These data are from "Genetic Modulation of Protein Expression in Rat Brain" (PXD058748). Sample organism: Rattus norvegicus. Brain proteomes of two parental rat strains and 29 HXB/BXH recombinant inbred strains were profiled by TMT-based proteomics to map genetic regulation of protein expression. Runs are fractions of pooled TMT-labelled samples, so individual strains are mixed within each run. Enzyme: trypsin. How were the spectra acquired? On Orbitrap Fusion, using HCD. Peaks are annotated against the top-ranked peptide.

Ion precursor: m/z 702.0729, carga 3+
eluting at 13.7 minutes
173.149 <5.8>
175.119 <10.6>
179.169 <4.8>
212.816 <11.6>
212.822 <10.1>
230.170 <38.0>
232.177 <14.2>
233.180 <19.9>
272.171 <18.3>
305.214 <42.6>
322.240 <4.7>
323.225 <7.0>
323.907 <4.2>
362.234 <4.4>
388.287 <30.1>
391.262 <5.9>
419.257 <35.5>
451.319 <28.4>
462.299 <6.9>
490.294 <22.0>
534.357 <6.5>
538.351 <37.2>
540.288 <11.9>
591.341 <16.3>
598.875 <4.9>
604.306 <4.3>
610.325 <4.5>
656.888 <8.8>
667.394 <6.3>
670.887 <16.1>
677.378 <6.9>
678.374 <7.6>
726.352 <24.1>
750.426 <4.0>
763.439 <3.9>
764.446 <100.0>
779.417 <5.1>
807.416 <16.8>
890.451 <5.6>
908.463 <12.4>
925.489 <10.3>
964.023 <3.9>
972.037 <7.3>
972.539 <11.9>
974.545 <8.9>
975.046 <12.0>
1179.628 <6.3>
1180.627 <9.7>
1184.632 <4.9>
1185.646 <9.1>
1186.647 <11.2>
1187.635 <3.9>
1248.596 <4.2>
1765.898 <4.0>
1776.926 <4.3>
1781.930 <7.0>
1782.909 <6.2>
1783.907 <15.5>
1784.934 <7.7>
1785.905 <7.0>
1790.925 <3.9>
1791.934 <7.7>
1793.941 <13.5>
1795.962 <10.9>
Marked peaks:
y1 451.319
y2 538.351
y3 667.394
y4 764.446
y5 2+ 598.875
b1 419.257
b2 490.294
b3 591.341
b4 678.374
b5 807.416
b6 908.463
b7 2+ 670.887
b6-H2O 890.451
a1 391.262
a2 462.299
a5 779.417
internal-SETK[TMTpro] 750.426
whole tag 305.214
Sequences that fit: {"[TMTpro]-NATSETK[TMTpro]PESK[TMTpro]": "99%"}
PTMs: a TMTpro tag on the N-terminus, a TMTpro tag on K7 and a TMTpro tag on K11
Mass error: -1.2 ppm
Explained intensity: 46%
Cleavages seen: 10 of 10
Protein match: Interferon gamma receptor 1 (Ifngr1, F7FHZ1)
Protein's organism: Rattus norvegicus
Order not fixed by the main ion series: none